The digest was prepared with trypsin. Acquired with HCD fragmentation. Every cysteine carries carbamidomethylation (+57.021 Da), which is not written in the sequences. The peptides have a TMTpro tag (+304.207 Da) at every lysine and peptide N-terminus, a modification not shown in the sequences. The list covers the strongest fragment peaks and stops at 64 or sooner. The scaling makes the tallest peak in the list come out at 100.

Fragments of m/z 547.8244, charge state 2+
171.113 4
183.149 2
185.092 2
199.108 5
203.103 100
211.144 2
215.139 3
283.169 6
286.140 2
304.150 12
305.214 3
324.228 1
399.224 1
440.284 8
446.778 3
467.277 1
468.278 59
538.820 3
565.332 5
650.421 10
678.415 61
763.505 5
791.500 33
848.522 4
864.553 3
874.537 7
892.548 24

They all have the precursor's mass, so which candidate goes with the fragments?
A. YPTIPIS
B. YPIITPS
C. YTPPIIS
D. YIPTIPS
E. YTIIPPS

It is B, YPIITPS.

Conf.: 98%
Fragment annotation: 171.11 internal TP-CO; 183.15 internal PI-CO; 185.09 y2-H2O; 199.11 internal TP; 203.10 y2; 211.14 internal PI; 215.14 internal IT; 286.14 y3-H2O; 304.15 y3; 305.21 tag ion; 324.23 internal PII; 399.22 y4-H2O; 440.28 a1; 468.28 b1; 538.82 precursor-H2O++; 565.33 b2; 650.42 a3; 678.42 b3; 763.51 a4; 791.50 b4; 864.55 a5; 874.54 b5-H2O; 892.55 b5